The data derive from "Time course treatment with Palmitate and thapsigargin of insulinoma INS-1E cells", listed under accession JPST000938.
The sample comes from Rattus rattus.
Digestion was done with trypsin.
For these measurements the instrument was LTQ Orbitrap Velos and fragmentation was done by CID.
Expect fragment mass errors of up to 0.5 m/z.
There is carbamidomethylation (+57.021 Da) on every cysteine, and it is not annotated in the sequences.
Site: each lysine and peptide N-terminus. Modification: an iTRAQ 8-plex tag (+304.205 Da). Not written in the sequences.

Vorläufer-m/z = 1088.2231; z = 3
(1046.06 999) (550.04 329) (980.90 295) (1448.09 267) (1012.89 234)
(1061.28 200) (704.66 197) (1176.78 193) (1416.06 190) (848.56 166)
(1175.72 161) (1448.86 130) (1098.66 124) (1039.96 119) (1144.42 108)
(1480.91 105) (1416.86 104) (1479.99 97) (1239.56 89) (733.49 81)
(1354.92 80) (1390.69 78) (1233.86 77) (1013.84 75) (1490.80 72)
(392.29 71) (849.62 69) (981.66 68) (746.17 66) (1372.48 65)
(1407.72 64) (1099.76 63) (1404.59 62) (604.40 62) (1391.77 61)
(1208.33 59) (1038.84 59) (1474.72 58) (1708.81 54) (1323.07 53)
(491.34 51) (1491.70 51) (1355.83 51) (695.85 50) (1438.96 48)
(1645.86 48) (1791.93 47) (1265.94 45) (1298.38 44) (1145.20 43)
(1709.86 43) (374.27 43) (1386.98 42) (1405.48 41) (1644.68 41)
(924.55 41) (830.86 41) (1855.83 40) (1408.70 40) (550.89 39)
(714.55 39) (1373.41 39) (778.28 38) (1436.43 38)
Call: SVLEDM(ox)EDSVLAVM(ox)PPDIAAEAQALRR
Certainty: fairly high
Modified residues: oxidation on M6 and oxidation on M14
Molecular formula: C131[13C]7H232N37[15N]O48S2
Theoretical neutral mass: 3261.6528 Da
Precursor error: -1.6 ppm
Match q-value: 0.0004
Ions assigned: 392.29 -> b1, 491.34 -> b2, 550.04 -> y10²⁺, 604.40 -> b3, 704.66 -> y13²⁺, 714.55 -> y6, 733.49 -> b4, 778.28 -> y14²⁺, 848.56 -> b5, 849.62 -> b5 iso1, 1012.89 -> y19²⁺, 1061.28 -> y20-H2O²⁺, 1098.66 -> y10, 1099.76 -> y10 iso1, 1208.33 -> y22²⁺, 1239.56 -> b8, 1386.98 -> y25²⁺, 1436.43 -> y26²⁺, 1708.81 -> b13, 1709.86 -> b13 iso1, 1855.83 -> b14